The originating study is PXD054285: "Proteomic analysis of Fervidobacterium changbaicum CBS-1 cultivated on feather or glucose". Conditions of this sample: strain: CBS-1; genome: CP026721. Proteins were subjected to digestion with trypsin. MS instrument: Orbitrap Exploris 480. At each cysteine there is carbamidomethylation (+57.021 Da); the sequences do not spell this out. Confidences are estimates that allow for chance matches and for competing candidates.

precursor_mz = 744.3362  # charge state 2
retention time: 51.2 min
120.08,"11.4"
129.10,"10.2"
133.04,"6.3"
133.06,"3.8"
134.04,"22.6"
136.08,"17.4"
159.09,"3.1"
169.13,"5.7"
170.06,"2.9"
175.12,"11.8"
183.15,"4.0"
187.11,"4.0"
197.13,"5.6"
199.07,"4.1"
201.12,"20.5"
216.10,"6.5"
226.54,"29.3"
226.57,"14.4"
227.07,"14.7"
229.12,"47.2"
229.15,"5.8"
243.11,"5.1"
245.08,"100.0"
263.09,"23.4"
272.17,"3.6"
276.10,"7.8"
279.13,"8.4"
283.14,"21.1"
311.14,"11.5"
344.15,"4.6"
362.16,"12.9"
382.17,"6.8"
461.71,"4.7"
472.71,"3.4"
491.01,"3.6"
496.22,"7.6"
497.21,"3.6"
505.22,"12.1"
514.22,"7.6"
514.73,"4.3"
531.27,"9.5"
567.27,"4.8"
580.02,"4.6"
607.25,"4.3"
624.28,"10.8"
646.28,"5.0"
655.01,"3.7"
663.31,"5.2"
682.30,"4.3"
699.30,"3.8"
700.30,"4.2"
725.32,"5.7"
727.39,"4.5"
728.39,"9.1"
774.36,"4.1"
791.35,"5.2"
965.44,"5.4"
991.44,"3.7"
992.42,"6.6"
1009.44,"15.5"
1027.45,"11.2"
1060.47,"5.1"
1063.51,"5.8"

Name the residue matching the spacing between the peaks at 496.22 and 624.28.
Taking the difference yields 128.06, in agreement with glutamine (Q), residue mass 128.06.

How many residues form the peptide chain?
It contains 13 residues.

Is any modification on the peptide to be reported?
No, nothing to report.

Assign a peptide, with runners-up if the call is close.
FYANQTTNSVVED [99%]

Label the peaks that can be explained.
134.04 (y(1)) | 263.09 (y(2)) | 362.16 (y(3)) | 311.14 (b(2)) | 382.17 (b(3)) | 496.22 (b(4)) | 624.28 (b(5)) | 725.32 (b(6)) | 1027.45 (b(9)) | 245.08 (y(2)-18) | 344.15 (y(3)-18) | 607.25 (b(5)-17) | 1009.44 (b(9)-18) | 283.14 (a(2)) | 187.11 (internal SV) | 201.12 (internal VE-28) | 216.10 (internal TN) | 229.12 (internal VE) | 243.11 (internal NQ) | 120.08 (immonium F) | 136.08 (immonium Y)

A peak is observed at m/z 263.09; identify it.
For m/z 263.09, the assignment is y(2): the last 2 residues (ED), charge 1+.